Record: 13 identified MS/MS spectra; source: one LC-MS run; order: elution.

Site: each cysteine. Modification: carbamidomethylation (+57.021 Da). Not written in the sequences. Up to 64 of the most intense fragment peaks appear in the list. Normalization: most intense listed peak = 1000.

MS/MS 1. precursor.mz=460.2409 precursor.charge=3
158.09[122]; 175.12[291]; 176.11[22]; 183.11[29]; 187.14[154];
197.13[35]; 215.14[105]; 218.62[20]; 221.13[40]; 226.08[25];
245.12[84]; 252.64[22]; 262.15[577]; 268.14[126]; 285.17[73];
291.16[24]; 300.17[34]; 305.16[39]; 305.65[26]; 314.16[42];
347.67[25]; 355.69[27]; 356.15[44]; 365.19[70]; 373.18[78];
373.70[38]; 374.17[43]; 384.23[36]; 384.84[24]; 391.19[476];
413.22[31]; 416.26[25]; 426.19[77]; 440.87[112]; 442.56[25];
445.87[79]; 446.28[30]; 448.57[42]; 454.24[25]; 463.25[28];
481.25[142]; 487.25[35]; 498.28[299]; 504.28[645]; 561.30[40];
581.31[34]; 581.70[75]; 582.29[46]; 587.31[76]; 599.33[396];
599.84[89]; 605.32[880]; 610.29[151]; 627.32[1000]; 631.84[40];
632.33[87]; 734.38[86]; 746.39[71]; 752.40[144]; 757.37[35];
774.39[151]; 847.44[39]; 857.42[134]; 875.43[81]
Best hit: QRVNEFTLESR, almost certain, 99%
Error: +0.6 ppm
Bonds covered: 9 of 10
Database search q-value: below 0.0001
Taxon: Mus musculus
Labelled peaks:
* 158.09 = y1-NH3
* 175.12 = y1
* 187.14 = TL-CO internal
* 197.13 = TL-H2O internal
* 215.14 = TL internal
* 245.12 = y2-NH3
* 252.64 = y4++
* 262.15 = y2
* 268.14 = b2-NH3
* 285.17 = b2
* 305.16 = b5-H2O++
* 305.65 = b5-NH3++
* 314.16 = b5++
* 373.18 = y3-H2O
* 374.17 = y3-NH3
* 384.23 = b3
* 391.19 = y3
* 454.24 = p-H2O+++
* 481.25 = b4-NH3
* 487.25 = y4-NH3
* 498.28 = b4
* 504.28 = y4
* 587.31 = y5-H2O
* 599.33 = a5
* 605.32 = y5
* 610.29 = b5-NH3
* 627.32 = b5
* 734.38 = y6-H2O
* 746.39 = a6
* 752.40 = y6
* 757.37 = b6-NH3
* 774.39 = b6
* 847.44 = a7
* 857.42 = b7-H2O
* 875.43 = b7

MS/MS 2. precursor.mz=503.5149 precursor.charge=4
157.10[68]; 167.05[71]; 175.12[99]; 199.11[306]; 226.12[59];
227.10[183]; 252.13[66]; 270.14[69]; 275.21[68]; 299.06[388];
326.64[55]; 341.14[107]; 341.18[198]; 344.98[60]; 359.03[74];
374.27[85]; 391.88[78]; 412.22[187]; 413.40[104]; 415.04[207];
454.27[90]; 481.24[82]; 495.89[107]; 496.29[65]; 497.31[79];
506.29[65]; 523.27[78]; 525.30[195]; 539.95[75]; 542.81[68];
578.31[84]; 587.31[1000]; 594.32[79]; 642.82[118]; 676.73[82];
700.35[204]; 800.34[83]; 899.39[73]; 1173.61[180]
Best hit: APTAALSPEPQDSKEDVKK, highly likely, 90%
Error: +1.8 ppm
Bonds covered: 8 of 18
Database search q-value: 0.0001
Labelled peaks:
* 199.11 = PT internal
* 226.12 = PQ internal
* 227.10 = PE internal
* 252.13 = b3-H2O
* 270.14 = b3
* 275.21 = y2
* 341.14 = PQD internal
* 341.18 = b4
* 374.27 = y3
* 391.88 = y10+++
* 412.22 = b5
* 454.27 = PTAAL internal
* 497.31 = a6
* 525.30 = b6
* 578.31 = y10-H2O++
* 587.31 = y10++
* 594.32 = b7-H2O
* 642.82 = y11-H2O++
* 700.35 = y12++
* 1173.61 = y10

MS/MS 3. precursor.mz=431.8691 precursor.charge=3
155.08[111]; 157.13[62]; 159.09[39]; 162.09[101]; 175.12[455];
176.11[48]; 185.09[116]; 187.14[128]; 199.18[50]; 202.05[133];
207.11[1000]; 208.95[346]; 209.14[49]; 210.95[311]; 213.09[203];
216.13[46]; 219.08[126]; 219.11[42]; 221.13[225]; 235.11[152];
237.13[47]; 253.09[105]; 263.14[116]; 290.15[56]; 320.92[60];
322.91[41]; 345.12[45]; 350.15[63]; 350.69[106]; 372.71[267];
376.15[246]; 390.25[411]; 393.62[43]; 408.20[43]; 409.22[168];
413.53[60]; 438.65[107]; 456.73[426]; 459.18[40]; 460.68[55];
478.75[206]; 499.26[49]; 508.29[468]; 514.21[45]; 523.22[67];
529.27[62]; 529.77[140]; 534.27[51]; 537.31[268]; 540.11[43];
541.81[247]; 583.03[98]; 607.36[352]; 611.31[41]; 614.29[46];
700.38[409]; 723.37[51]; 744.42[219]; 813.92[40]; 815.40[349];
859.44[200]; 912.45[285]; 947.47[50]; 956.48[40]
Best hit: AM(ox)YPDYFSKR, almost certain, 99%
Error: -0.4 ppm
Bonds covered: 7 of 9
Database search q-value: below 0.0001
Taxon: Mus musculus
Labelled peaks:
* 155.08 = b2-CH4SO
* 175.12 = y1
* 219.08 = b2
* 350.69 = y5++
* 376.15 = YPD internal
* 390.25 = y3
* 456.73 = y7++
* 523.22 = PDYF internal
* 537.31 = y4
* 700.38 = y5
* 815.40 = y6
* 912.45 = y7

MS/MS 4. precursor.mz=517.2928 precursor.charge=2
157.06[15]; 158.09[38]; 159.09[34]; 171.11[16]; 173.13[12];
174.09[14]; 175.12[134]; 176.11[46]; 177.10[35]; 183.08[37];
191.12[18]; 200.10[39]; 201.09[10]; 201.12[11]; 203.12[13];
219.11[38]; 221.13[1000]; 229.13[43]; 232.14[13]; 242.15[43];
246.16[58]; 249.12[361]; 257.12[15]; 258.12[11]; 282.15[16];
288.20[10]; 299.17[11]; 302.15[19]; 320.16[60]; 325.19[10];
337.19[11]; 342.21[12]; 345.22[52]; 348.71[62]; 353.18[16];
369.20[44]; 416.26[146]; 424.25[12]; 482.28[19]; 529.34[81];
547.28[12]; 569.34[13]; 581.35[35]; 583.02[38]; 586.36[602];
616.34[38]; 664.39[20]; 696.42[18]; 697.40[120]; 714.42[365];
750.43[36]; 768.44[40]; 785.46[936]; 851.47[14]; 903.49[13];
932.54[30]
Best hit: TFAQGLAVAR, almost certain, 99%
Error: -0.6 ppm
Bonds covered: 8 of 9
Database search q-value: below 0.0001
Taxon: Mus musculus
Labelled peaks:
* 158.09 = y1-NH3
* 171.11 = GL internal
* 175.12 = y1
* 191.12 = FA-CO internal
* 200.10 = AQ internal
* 219.11 = FA internal
* 221.13 = a2
* 229.13 = y2-NH3
* 242.15 = GLA internal
* 246.16 = y2
* 249.12 = b2
* 257.12 = AQG internal
* 302.15 = b3-H2O
* 320.16 = b3
* 345.22 = y3
* 416.26 = y4
* 529.34 = y5
* 569.34 = y6-NH3
* 586.36 = y6
* 697.40 = y7-NH3
* 714.42 = y7
* 768.44 = y8-NH3
* 785.46 = y8

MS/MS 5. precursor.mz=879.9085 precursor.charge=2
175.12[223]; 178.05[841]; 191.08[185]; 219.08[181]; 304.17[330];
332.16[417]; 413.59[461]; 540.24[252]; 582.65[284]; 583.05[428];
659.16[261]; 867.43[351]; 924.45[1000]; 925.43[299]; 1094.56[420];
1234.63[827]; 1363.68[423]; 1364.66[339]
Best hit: M(ox)ALEGM(ox)GIGSGQLGYSR, highly likely, 90%
Error: -3.0 ppm
Bonds covered: 6 of 16
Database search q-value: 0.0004
Taxon: Mus musculus
Labelled peaks:
* 175.12 = y1
* 191.08 = a2
* 219.08 = b2
* 304.17 = a3
* 332.16 = b3
* 867.43 = y8
* 924.45 = y9
* 1094.56 = y11

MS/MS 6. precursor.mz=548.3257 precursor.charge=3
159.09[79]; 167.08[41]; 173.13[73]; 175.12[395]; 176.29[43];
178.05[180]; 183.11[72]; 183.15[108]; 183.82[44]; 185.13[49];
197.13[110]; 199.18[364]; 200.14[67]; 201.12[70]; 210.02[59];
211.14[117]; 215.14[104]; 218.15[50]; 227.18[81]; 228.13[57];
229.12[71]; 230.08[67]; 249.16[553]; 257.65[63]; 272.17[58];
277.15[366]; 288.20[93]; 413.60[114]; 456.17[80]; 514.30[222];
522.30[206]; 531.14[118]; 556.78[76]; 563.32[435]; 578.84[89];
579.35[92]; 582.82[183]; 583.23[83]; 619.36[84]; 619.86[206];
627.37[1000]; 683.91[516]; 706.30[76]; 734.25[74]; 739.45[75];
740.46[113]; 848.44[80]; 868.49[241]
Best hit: YLLPLILGGREDRK, highly likely, 90%
Error: -0.8 ppm
Bonds covered: 5 of 13
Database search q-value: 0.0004
Taxon: Mus musculus
Labelled peaks:
* 228.13 = LGG internal
* 249.16 = a2
* 277.15 = b2
* 522.30 = y9++
* 578.84 = y10++
* 579.35 = y10++ isotope
* 627.37 = y11++
* 683.91 = y12++
* 740.46 = y13++

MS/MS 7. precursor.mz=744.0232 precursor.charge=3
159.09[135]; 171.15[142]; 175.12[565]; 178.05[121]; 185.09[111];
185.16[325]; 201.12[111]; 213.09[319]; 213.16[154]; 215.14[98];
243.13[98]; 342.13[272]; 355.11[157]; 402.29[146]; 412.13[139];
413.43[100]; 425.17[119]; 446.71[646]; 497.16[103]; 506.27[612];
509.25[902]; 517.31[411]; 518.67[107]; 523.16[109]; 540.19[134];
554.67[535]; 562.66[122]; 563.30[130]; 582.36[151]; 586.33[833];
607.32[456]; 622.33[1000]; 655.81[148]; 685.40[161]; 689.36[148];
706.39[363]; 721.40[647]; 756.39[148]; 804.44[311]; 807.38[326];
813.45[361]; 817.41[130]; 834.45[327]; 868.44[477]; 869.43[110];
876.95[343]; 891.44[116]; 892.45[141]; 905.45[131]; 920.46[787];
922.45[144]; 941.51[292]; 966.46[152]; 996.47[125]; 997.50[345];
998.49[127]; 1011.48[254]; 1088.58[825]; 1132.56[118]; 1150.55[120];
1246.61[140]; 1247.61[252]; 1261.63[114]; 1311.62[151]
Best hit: KCFIEEIPDETM(ox)VIGNYR, highly likely, 90%
Error: +1.4 ppm
Bonds covered: 7 of 17
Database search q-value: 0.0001
Taxon: Mus musculus
Labelled peaks:
* 175.12 = y1
* 342.13 = PDE internal
* 509.25 = y4
* 622.33 = y5
* 655.81 = y11++
* 721.40 = y6
* 804.44 = y7-CH4SO
* 807.38 = b6
* 868.44 = y7
* 920.46 = b7
* 1246.61 = y11-CH4SO

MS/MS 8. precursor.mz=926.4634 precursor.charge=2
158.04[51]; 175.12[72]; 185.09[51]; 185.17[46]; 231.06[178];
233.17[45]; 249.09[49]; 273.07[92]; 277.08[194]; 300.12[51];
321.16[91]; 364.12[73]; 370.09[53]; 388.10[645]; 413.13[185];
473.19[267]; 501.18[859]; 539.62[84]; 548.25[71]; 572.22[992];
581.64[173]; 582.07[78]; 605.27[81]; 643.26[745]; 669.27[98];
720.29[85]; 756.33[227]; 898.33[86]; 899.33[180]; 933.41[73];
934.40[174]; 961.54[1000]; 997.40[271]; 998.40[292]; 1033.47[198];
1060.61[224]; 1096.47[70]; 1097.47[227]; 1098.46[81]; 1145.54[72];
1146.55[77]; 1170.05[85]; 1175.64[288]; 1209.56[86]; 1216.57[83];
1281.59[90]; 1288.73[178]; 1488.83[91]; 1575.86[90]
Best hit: M(ox)ESAELDVPIQSIFTR, highly likely, 90%
Error: +2.1 ppm
Bonds covered: 7 of 15
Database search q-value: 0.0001
Taxon: Mus musculus
Labelled peaks:
* 175.12 = y1
* 249.09 = a2
* 277.08 = b2
* 300.12 = b3-CH4SO
* 364.12 = b3
* 961.54 = y8
* 1060.61 = y9
* 1175.64 = y10
* 1288.73 = y11
* 1488.83 = y13
* 1575.86 = y14

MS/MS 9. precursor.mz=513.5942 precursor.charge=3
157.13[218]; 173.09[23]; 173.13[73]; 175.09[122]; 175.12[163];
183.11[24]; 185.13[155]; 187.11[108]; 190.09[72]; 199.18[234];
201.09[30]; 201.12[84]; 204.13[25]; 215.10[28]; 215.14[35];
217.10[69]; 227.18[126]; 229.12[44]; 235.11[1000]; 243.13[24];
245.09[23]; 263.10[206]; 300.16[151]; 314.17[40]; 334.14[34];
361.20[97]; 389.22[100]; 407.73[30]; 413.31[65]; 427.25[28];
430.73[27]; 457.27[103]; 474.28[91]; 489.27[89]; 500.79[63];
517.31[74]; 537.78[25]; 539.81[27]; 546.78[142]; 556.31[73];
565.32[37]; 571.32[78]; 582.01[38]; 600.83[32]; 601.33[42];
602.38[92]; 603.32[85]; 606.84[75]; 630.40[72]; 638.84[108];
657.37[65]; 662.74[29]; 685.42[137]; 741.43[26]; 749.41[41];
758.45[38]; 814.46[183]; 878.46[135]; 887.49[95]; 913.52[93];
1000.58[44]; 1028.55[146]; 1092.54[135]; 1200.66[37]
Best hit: DFALDVEM(ox)KLWR, almost certain, 99%
Error: +0.6 ppm
Bonds covered: 10 of 11
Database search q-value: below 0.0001
Taxon: Mus musculus
Labelled peaks:
* 157.13 = AL-CO internal
* 175.12 = y1
* 185.13 = AL internal
* 187.11 = DV-CO internal
* 201.12 = LD-CO internal
* 215.10 = DV internal
* 229.12 = LD internal
* 235.11 = a2
* 245.09 = b2-H2O
* 263.10 = b2
* 300.16 = ALD internal
* 334.14 = b3
* 361.20 = y2
* 430.73 = y6-H2O++
* 457.27 = y7-CH4SO++
* 474.28 = y3
* 489.27 = y7++
* 537.78 = y8-H2O++
* 546.78 = y8++
* 571.32 = y9-CH4SO++
* 602.38 = y4
* 603.32 = y9++
* 606.84 = y10-CH4SO++
* 638.84 = y10++
* 685.42 = y5-CH4SO
* 749.41 = y5
* 814.46 = y6-CH4SO
* 878.46 = y6
* 1028.55 = y8-CH4SO
* 1092.54 = y8
Likely interfering peptide: ILLAELEQLKGQGK [z=3] - y2 204.13, b2 227.18, y4 389.22, y5 517.31, y6 630.40, y7 758.45, y8 887.49, y9 1000.58, y11 1200.66

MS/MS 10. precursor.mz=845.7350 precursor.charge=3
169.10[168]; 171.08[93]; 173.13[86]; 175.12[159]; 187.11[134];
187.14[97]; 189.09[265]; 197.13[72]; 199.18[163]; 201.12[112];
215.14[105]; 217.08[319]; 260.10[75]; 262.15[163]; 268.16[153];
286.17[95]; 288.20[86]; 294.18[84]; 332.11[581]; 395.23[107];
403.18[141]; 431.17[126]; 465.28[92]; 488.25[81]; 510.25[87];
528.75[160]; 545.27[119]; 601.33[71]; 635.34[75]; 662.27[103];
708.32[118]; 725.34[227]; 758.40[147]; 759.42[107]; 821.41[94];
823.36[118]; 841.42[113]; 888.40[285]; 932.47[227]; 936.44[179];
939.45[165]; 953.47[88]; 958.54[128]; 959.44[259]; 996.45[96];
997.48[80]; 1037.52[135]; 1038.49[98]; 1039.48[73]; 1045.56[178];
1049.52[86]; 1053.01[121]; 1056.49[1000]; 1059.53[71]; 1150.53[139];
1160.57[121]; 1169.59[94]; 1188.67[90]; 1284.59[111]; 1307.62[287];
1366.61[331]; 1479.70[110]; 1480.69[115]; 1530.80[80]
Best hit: SEDVLDYGPFKDIPAYSQDTFK, almost certain, 99%
Error: -0.8 ppm
Bonds covered: 12 of 21
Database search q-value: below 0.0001
Taxon: Mus musculus
Labelled peaks:
* 169.10 = PA internal
* 189.09 = a2
* 217.08 = b2
* 294.18 = y2
* 332.11 = b3
* 395.23 = y3
* 403.18 = a4
* 431.17 = b4
* 488.25 = PFKD internal
* 510.25 = y4
* 528.75 = y9++
* 601.33 = PFKDI internal
* 662.27 = PAYSQD internal
* 708.32 = y6-NH3
* 725.34 = y6
* 888.40 = y7
* 959.44 = y8
* 1038.49 = y9-H2O
* 1039.48 = y9-NH3
* 1053.01 = y18++
* 1056.49 = y9
* 1284.59 = y11
* 1366.61 = b12
* 1479.70 = b13
* 1480.69 = b13 isotope

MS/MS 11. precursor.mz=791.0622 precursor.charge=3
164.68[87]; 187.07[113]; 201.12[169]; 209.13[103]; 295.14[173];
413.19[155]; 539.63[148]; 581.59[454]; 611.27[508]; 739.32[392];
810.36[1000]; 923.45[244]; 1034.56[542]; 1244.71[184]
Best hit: FFLEEIQLGEELLAQGDYEK, highly likely, 90%
Error: +0.7 ppm
Bonds covered: 4 of 19
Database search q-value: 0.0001
Taxon: Mus musculus
Labelled peaks:
* 187.07 = GE internal
* 295.14 = b2
* 611.27 = y5
* 810.36 = y7
* 923.45 = y8

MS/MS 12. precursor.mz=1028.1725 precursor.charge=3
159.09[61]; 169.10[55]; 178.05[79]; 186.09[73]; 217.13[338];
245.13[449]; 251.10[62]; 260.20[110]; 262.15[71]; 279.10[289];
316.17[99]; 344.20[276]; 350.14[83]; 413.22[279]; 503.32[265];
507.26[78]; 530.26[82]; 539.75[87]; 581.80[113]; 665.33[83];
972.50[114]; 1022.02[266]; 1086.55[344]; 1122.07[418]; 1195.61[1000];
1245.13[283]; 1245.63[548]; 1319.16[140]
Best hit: YDAPFVFAEVNADVVDWIRQEDGSVLK, highly likely, 90%
Error: -4.1 ppm
Bonds covered: 10 of 26
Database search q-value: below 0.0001
Taxon: Mus musculus
Labelled peaks:
* 159.09 = imm(W)
* 169.10 = AP internal
* 186.09 = NA internal
* 217.13 = PF-CO internal
* 245.13 = PF internal
* 251.10 = a2
* 260.20 = y2
* 279.10 = b2
* 316.17 = APF internal
* 344.20 = PFV internal
* 350.14 = b3
* 503.32 = y5
* 972.50 = y17++
* 1022.02 = y18++
* 1086.55 = y19++
* 1122.07 = y20++
* 1195.61 = y21++
* 1245.13 = y22++
* 1245.63 = y22++ isotope

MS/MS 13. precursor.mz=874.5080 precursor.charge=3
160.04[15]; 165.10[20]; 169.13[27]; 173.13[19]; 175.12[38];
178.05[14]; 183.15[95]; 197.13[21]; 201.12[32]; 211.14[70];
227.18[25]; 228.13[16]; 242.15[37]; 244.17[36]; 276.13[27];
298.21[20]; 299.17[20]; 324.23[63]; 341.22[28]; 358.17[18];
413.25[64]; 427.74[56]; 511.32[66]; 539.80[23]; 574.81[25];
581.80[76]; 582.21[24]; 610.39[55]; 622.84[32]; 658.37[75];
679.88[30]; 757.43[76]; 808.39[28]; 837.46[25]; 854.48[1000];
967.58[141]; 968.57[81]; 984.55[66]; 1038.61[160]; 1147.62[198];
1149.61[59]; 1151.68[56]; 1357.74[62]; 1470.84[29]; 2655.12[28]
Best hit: GALVGLVM(ox)GGLYPILLAIPVNGGLAAR, almost certain, 99%
Error: -4.5 ppm
Bonds covered: 14 of 26
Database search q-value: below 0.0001
Taxon: Mus musculus
Labelled peaks:
* 169.13 = PV-CO internal
* 175.12 = y1
* 183.15 = PI-CO internal
* 197.13 = PV internal
* 211.14 = PI internal
* 227.18 = IL internal
* 228.13 = GGL internal
* 242.15 = b3
* 298.21 = LLA internal
* 299.17 = GGLA internal
* 324.23 = PIL internal
* 341.22 = b4
* 413.25 = y4-NH3
* 427.74 = y9++
* 511.32 = b6
* 610.39 = b7
* 658.37 = y7
* 757.43 = b8
* 837.46 = y9-NH3
* 854.48 = y9
* 967.58 = y10
* 984.55 = b11
* 1038.61 = y11
* 1147.62 = b12
* 1151.68 = y12
* 1357.74 = b14
* 1470.84 = b15

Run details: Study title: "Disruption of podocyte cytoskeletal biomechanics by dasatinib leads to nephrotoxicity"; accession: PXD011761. The biological source of the sample is Mus musculus. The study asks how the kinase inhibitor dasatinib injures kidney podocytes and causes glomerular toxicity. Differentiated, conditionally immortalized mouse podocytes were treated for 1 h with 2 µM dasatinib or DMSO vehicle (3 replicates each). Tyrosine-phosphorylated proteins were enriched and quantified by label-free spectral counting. Sample details: strain: conditionally immortalized mouse podocyte line; material: differentiated podocytes (cultured cells); treatment: dasatinib; dose: 2 µM; time: 1 h treatment; extract: phosphotyrosine immunoprecipitation, in-gel trypsin digest. Peptides were produced with trypsin as the protease. The mass spectrometer was Q Exactive.